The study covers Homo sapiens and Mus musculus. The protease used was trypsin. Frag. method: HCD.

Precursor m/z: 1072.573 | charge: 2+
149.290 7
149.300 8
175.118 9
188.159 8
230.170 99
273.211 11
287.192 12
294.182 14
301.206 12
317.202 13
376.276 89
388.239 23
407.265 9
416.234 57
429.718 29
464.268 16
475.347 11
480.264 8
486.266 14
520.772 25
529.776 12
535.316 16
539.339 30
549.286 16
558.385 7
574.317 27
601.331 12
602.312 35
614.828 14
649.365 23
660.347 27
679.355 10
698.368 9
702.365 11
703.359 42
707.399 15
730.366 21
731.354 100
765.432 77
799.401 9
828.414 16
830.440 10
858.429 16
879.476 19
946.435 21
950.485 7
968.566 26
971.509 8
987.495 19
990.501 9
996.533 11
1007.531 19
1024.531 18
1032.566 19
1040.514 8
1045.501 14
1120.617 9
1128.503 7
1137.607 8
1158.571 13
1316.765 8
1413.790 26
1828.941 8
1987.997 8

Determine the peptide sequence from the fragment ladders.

Precursor: m/z 1072.573; charge: 2+; neutral mass: 2143.131 Da.

Series: y; read from: C-terminus; start: water plus a proton (19.018):
y1 376.276: +357.258 = K(+229.16)
y2 539.339: +163.063 = Y
y4 765.432: +226.093 = a gap that fits E + P (order open)
y5 879.476: +114.044 = N
y6 1007.531: +128.055 = Q
y7 1120.617: +113.086 = L/I
y 1413.790: +293.173 = a gap that fits H + R (order open)
Delta (MH+ - last y): 730.35 = residues left unassigned

b series, read from the N-terminus, starting from a proton (1.007):
b1 287.192: +286.185 = G with the terminal +229.16
b2 416.234: +129.042 = E
b3 602.312: +186.078 = W
b4 731.354: +129.042 = E
b5 828.414: +97.060 = P
b7 1024.531: +196.117 = a gap that fits P + V (order open)
b8 1137.607: +113.076 = L/I

From these steps alone: (tmt)-GEWEP{196.117}LQN{226.093}YK(tmt). Any L could be I.

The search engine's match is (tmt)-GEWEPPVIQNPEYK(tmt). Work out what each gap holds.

The gap of 196.117 is PV, calculated 196.121.
The gap of 226.093 is PE, calculated 226.095.
Whole peptide: calculated 2143.136 Da, measured 2143.131.

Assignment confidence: confident
Fragment ions:
m/z 230.17: whole tag
m/z 287.19: b1
m/z 294.18: int(PPV)
m/z 376.28: y1
m/z 388.24: a2
m/z 407.27: int(PPVI)
m/z 416.23: b2
m/z 539.34: y2
m/z 574.32: a3
m/z 602.31: b3
m/z 649.37: int(PPVIQN)
m/z 703.36: a4
m/z 707.40: y10 2+
m/z 731.35: b4
m/z 765.43: y4
m/z 828.41: b5
m/z 879.48: y5
m/z 990.50: y6-NH3
m/z 996.53: a7
m/z 1007.53: y6
m/z 1024.53: b7
m/z 1120.62: y7
m/z 1137.61: b8
m/z 1413.79: y10